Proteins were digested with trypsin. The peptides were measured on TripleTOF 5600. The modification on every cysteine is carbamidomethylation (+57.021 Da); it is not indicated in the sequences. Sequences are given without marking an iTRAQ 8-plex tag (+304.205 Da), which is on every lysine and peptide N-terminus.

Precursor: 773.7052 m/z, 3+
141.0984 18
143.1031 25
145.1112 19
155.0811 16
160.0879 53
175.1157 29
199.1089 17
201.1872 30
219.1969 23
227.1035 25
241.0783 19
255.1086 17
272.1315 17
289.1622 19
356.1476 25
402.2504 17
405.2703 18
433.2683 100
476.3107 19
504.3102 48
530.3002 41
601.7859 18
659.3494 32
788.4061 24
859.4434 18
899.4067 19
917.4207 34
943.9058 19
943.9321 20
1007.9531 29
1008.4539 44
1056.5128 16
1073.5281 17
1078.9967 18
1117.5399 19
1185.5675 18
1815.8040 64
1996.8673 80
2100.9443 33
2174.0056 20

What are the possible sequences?
- QAPEEEEEREEEQLNR	0.99

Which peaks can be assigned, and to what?
433.2683: b1 | 1815.8040: y14 | 504.3102: b2 | 530.3002: y4 | 917.4207: y7 | 659.3494: y5 | 175.1157: y1 | 356.1476: int PEE | 227.1035: int PE | 943.9321: y15^2 | 289.1622: y2 | 1117.5399: b7 | 476.3107: a2 | 899.4067: y7-H2O | 405.2703: a1 | 601.7859: y9^2 | 859.4434: b5 | 1185.5675: y9-NH3 | 199.1089: int PE-CO | 402.2504: y3 | 272.1315: y2-NH3 | 1073.5281: y8 | 1056.5128: y8-NH3

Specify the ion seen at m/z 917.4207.
mz=917.4207; ion=y7; description=the last 7 residues (EEEQLNR), charge 1+

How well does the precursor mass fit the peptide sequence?
The calculated m/z comes out at 773.7049, for an error of +0.4 ppm.

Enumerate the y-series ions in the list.
y1, y2, y3, y4, y5, y7, y8, y9, y14 and y15.